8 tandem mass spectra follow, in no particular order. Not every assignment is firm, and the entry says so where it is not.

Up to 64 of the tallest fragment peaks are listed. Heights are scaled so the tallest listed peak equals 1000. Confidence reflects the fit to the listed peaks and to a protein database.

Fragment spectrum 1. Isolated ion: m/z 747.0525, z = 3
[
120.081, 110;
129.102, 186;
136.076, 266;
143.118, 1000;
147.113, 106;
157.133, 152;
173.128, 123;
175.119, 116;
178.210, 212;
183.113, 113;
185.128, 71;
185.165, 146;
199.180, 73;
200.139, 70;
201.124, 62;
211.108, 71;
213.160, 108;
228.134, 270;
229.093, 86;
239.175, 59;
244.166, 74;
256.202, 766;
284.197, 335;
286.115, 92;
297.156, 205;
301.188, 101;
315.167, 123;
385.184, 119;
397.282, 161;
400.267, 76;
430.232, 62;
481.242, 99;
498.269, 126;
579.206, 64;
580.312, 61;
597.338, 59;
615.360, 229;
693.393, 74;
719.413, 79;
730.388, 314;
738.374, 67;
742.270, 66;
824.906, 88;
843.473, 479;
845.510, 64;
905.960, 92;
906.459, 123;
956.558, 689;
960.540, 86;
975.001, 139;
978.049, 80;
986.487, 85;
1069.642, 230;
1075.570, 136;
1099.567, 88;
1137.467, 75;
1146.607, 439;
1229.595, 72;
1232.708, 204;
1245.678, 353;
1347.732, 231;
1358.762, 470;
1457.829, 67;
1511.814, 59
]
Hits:
- LNSIADNYDYIIIDTNPKR with an M+1 precursor (good, 90%)
Intensity explained: 34%
Precursor neutral mass: 2238.136 Da (M+1 peak)
Identified fragments: Imm-Y (136.076), y1 (175.119), a2 (200.139), b2-NH3 (211.108), b2 (228.134), b3-H2O (297.156), b3 (315.167), y3 (400.267), y5 (615.360), y6 (730.388), y7 (843.473), y15^2 (905.960), y15^2 13C (906.459), y8 (956.558), y9 (1069.642), y10 (1232.708), y11 (1347.732)

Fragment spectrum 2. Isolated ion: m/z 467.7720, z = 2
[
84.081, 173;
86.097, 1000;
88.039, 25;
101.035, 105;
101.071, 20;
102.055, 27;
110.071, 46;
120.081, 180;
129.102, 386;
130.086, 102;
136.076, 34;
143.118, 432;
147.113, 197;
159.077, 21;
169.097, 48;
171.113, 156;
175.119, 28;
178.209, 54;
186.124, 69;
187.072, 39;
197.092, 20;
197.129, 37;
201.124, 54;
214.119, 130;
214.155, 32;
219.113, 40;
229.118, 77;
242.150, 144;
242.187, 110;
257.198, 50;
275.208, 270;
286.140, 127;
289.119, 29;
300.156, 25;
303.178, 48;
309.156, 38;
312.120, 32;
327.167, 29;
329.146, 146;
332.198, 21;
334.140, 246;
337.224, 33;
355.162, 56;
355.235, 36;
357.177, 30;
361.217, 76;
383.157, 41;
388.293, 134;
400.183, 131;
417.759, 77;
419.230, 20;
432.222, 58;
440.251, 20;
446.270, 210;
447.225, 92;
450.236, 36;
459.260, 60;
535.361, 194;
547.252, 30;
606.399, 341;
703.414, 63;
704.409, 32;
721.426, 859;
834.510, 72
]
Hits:
- [+42.0106]-GLDAFLKK with an M+1 precursor (good, 90%)
Intensity explained: 66%
Precursor neutral mass: 933.529 Da (M+1 peak)
Identified fragments: Imm-K-NH3 (84.081), Imm-L/I (86.097), Imm-D (88.039), Imm-F (120.081), y1-H2O (129.102), y1-NH3 (130.086), y1 (147.113), int. DA-CO (159.077), int. DA (187.072), int. LD-CO (201.124), int. AF (219.113), int. LD (229.118), int. LK (242.187), y2-H2O (257.198), y2 (275.208), a3 (300.156), int. AFL (332.198), int. DAF (334.140), y6^2 (361.217), y3 (388.293), y7^2 (417.759), int. LDAF (447.225), y4 (535.361), y5 (606.399), y6-H2O (703.414), y6-H2O 13C (704.409), y6 (721.426), y7 (834.510)

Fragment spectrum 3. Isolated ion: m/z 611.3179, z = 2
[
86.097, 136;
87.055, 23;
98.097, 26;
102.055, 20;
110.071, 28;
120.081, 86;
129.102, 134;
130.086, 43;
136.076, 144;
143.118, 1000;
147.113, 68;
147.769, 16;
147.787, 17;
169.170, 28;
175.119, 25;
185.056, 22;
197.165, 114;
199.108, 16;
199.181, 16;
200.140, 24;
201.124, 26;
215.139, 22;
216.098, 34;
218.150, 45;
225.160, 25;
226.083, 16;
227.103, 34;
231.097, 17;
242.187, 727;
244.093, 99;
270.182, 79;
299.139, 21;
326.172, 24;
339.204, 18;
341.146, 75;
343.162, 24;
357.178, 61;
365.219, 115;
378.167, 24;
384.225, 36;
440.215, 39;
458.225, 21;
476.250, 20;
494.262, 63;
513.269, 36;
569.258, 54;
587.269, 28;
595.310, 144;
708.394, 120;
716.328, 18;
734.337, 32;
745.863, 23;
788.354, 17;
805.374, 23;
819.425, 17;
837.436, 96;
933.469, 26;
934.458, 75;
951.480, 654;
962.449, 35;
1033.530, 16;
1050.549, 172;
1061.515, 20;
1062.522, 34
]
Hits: no reliable match
Precursor neutral mass: 1220.621 Da

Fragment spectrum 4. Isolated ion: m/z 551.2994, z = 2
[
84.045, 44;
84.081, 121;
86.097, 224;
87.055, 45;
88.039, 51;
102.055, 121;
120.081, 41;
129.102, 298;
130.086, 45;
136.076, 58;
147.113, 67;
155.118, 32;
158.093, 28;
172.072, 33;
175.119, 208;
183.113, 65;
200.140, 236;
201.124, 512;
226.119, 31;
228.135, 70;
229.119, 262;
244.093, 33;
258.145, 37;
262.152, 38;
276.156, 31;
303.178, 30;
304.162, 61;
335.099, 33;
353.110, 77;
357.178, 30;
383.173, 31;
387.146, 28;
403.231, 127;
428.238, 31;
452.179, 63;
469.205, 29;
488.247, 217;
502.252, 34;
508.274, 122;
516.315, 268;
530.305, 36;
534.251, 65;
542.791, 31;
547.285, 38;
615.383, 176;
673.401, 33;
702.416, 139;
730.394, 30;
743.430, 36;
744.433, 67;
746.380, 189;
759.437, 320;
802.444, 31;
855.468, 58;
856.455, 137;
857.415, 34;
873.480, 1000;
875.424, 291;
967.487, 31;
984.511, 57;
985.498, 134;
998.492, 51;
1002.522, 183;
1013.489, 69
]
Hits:
- N[+0.9840]INGSLNIQK (firm, 98%)
Intensity explained: 55%
Precursor neutral mass: 1100.584 Da
Identified fragments: Imm-Q-NH3 (84.045), Imm-K-NH3 (84.081), Imm-L/I (86.097), Imm-N (87.055), a1 (88.039), y1-H2O (129.102), y1-NH3 (130.086), y1 (147.113), int. NG (172.072), int. IN-CO (200.140), a2 (201.124), int. IN (228.135), b2 (229.119), y2-NH3 (258.145), y8-H2O^2 (428.238), b5-H2O (469.205), parent-NH3^2 (542.791), y5 (615.383), y6 (702.416), y7 (759.437), y8-H2O (855.468), y8-NH3 (856.455), y8 (873.480)

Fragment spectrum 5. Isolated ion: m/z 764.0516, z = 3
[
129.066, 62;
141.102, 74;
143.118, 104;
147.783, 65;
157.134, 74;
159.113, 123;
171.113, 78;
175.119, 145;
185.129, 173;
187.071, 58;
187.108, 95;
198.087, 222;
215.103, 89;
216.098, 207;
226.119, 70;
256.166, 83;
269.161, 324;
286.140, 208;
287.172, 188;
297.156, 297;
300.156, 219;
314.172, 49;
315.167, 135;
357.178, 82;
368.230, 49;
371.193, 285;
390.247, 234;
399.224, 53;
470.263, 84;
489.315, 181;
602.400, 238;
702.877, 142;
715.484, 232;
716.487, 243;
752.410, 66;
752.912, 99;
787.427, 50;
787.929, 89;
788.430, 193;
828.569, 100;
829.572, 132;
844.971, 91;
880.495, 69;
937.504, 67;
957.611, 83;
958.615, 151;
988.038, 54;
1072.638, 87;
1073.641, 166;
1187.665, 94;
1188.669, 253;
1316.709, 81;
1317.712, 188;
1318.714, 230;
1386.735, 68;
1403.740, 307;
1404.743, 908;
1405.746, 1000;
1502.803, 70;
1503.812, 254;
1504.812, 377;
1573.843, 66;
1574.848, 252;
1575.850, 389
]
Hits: no peptide assigned
Precursor neutral mass: 2289.133 Da

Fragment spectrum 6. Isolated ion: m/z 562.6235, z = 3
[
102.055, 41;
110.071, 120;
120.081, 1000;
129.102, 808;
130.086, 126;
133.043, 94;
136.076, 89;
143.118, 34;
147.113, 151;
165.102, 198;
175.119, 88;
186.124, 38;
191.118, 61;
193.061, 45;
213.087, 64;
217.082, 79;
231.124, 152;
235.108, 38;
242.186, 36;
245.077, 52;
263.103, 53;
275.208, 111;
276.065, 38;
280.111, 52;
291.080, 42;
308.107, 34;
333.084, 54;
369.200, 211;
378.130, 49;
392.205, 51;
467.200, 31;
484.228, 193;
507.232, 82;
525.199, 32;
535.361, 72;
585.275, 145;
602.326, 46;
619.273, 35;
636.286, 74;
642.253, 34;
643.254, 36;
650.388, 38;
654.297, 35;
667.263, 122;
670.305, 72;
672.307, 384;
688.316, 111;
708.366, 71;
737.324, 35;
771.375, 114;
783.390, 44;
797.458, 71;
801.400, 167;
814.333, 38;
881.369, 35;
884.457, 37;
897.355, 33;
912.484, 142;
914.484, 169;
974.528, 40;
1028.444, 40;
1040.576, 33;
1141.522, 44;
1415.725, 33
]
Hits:
- DEDSKLLLVSTN[+0.9840]GHR with an M+1 precursor (firm, 99%)
Intensity explained: 31%
Precursor neutral mass: 1684.849 Da (M+1 peak)
Identified fragments: Imm-E (102.055), Imm-H (110.071), y1 (175.119), a2 (217.082), b2 (245.077), y3 (369.200), y4-NH3 (467.200), y4 (484.228), y5 (585.275), y6-H2O (654.297), b6-H2O (670.305), y6 (672.307), b6 (688.316), y7 (771.375), b7-H2O (783.390), b7 (801.400), y8 (884.457), b8 (914.484)

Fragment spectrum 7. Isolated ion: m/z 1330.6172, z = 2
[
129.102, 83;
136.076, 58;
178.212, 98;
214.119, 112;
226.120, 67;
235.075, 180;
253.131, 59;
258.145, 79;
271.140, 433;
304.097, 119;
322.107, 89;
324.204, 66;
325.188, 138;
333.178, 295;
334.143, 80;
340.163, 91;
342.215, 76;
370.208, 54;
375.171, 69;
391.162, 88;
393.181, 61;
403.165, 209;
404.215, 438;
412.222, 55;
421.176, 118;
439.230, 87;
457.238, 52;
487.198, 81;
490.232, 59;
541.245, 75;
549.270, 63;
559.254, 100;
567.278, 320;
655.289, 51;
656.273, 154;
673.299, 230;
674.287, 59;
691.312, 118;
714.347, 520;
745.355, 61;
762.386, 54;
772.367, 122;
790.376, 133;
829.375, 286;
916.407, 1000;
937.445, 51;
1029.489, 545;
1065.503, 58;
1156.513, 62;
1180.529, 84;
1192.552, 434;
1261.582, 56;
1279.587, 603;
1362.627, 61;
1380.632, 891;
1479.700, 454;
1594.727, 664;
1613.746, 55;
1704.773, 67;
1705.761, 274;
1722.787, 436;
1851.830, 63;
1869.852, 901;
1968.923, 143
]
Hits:
- VNGVSM[+15.9949]SVFQDVTSYISDFYAGEK with an M+1 precursor (firm, 99%)
Intensity explained: 77%
Precursor neutral mass: 2659.220 Da (M+1 peak)
Identified fragments: y1-H2O (129.102), Imm-Y (136.076), b2 (214.119), int. SM[+15.9949] (235.075), b3-H2O (253.131), y2-H2O (258.145), b3 (271.140), int. SM[+15.9949]S-H2O (304.097), int. SM[+15.9949]S (322.107), y3 (333.178), int. VSM[+15.9949] (334.143), a4 (342.215), b4 (370.208), int. FQD (391.162), y4 (404.215), int. VSM[+15.9949]S (421.176), b5-H2O (439.230), b5 (457.238), int. VFQD (490.232), y5-H2O (549.270), y5 (567.278), b7-H2O (673.299), b7-NH3 (674.287), b7 (691.312), y6 (714.347), a8 (762.386), b8-H2O (772.367), b8 (790.376), y7 (829.375), y8 (916.407), b9 (937.445), y9 (1029.489), b10 (1065.503), b11 (1180.529), y10 (1192.552), b12-H2O (1261.582), b13-H2O (1362.627), y13 (1479.700), y14 (1594.727), y15-H2O (1704.773), y15-NH3 (1705.761), y15 (1722.787), y16-H2O (1851.830), y16 (1869.852), y17 (1968.923)

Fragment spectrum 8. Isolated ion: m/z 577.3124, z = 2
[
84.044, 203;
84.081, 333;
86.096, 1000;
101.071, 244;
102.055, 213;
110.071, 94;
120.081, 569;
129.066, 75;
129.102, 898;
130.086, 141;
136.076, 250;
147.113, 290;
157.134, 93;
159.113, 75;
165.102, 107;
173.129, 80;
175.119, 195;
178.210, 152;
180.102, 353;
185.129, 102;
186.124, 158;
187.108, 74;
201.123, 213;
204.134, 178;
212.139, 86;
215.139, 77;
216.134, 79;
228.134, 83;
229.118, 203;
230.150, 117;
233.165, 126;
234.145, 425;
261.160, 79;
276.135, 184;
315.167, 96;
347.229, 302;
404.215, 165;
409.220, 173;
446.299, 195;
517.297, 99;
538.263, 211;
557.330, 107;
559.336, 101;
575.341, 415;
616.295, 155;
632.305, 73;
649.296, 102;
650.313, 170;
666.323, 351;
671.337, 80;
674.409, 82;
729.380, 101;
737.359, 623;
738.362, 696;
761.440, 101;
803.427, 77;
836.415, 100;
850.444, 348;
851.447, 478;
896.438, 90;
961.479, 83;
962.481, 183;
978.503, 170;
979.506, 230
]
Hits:
- [+42.0106]-FLIFN[+0.9840]ELSK (firm, 99%)
Intensity explained: 41%
Precursor neutral mass: 1152.610 Da
Identified fragments: Imm-E-H2O (84.044), Imm-K-NH3 (84.081), Imm-L/I (86.096), Imm-E (102.055), Imm-F (120.081), y1-H2O (129.102), y1-NH3 (130.086), y1 (147.113), y2-H2O (216.134), y2 (234.145), y3 (347.229), y6 (738.362), y7 (851.447)

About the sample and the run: Taxonomy: Borreliella burgdorferi.